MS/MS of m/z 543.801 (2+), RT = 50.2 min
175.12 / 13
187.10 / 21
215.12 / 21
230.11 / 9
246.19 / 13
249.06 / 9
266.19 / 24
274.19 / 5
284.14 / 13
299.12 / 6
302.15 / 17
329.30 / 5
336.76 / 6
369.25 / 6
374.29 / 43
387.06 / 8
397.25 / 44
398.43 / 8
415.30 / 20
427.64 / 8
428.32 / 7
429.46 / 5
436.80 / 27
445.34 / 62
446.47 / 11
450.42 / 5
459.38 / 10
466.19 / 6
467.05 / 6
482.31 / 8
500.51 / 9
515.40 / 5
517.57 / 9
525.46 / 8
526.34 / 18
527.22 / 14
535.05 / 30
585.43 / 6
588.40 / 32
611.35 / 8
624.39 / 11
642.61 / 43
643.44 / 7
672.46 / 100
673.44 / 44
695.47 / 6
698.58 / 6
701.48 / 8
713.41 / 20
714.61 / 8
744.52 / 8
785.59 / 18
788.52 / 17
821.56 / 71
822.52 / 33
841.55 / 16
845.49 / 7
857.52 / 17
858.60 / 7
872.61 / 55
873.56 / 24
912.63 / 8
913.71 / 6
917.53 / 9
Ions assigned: y1 (175.12), y2 (246.19), y3 (374.29), y4 (445.34), y6 (672.46), y6^2 (336.76), y7 (785.59), y8 (872.61), y8^2 (436.80), b2 (215.12), b3 (302.15), b4 (415.30), b7 (713.41), b8 (841.55), b9 (912.63), y4-NH3 (428.32), b3-H2O (284.14), b4-H2O (397.25), b5-NH3 (526.34), b6-H2O (624.39), b7-H2O (695.47), a2 (187.10), a3 (274.19), a5 (515.40), parent-H2O^2 (535.05), b4-H2O isotope (398.43), y4 isotope (446.47), y6 isotope (673.44), y8 isotope (873.56), b9 isotope (913.71)
Peptide call: DVSIQVAQAR
Confidence: confident, 99%
Mods: none | Elemental formula: C45H79N15O16 | Cleavages seen: 7 of 9 | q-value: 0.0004 | Protein match: Efflux transporter, HAE1 family, outer membrane efflux protein (MXAN_5030, Q1D2D8) | Observed mass: 1085.587 Da

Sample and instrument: The sample comes from Myxococcus xanthus DK 1622. Proteomics of Myxococcus xanthus colony boundaries formed between wild-type DK1622 and the incompatible immunity mutant ΔMXAN_0049 on agar plates. Cells from the boundary zone are compared with cells from non-boundary interaction zones (DK1622 against DK1622 and ΔMXAN_0049 against ΔMXAN_0049), with three biological replicates each. Sample details: strain: DK1622; material: colony cells from interaction zone; medium: CTT agar (1.5%); pairing: wild type with wild type (non-boundary); genotype: wild type. The enzyme used for digestion was trypsin. Instrument used: LTQ Orbitrap Velos. Fragmentation used: CID. Fragment tolerance: 0.5 m/z.